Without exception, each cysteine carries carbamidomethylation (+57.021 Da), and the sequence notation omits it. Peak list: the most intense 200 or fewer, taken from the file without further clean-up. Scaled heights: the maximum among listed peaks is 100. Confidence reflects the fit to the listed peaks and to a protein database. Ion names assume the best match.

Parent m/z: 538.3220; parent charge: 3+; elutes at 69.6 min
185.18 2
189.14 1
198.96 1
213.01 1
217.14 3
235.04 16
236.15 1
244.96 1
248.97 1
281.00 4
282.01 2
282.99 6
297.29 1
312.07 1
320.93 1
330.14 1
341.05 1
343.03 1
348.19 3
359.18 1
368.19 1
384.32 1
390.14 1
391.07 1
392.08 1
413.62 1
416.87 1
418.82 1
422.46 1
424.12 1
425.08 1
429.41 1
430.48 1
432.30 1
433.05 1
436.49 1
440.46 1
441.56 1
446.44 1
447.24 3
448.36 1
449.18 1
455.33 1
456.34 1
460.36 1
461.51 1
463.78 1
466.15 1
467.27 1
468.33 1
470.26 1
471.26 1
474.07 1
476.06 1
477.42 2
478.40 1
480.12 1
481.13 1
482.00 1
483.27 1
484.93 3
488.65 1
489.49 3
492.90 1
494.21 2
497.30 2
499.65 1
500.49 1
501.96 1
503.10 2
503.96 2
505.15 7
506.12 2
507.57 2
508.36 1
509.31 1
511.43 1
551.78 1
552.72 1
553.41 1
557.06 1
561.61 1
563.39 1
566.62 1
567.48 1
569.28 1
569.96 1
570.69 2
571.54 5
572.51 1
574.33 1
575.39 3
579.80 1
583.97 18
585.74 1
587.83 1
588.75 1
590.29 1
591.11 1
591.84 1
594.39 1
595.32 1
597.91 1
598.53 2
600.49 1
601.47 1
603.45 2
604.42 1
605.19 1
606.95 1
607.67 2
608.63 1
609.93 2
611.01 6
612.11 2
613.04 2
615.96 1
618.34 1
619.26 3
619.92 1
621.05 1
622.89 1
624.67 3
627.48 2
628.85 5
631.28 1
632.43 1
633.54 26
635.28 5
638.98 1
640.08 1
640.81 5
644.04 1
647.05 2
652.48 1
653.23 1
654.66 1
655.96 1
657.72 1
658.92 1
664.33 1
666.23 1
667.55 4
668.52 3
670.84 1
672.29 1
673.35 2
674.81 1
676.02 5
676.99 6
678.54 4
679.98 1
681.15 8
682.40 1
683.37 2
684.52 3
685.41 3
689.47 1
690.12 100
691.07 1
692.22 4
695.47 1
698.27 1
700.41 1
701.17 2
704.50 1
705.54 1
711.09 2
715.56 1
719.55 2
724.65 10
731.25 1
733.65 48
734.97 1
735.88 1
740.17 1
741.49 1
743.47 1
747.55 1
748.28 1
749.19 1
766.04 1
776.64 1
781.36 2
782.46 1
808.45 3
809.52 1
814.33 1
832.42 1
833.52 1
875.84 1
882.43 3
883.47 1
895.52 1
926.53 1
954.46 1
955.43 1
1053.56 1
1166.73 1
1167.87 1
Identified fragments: 235.04 -> y_2 +SE, 348.19 -> y_3 +I, 447.24 -> y_4 +V, 603.45 -> y_6 +GV, 701.17 -> y_13²⁺, 571.54 -> b_5, 882.43 -> b_8 +PLT, 583.97 -> b_11²⁺ +KGV, 633.54 -> b_12²⁺ +V, 690.12 -> b_13²⁺ +I, 733.65 -> b_14²⁺ +S, 217.14 -> y_2-H2O, 681.15 -> b_13-H2O²⁺, 724.65 -> b_14-H2O²⁺, 448.36 -> y_4+i, 572.51 -> b_5+i, 604.42 -> y_6+i, 883.47 -> b_8+i
Top candidate: VIKETPLTKGVVISE
Confidence: firm, 99%
Chemical formula: C73H129N17O23 | Intensity explained: 51% | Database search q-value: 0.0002 | Order not shown by the fragments: V1-I2, K3-T5, P6-T8, G10-V11

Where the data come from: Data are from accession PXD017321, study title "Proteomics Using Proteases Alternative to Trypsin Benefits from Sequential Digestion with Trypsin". Species sampled: Schizosaccharomyces pombe OY26. The sample: strain: oy26; material: whole cell lysate; extract: in-gel digest with GluC. Proteins were proteolysed with Glu-C. Recorded with CID fragmentation (instrument: LTQ Orbitrap Elite). Fragments were measured at unit resolution, so match them within 0.5 m/z.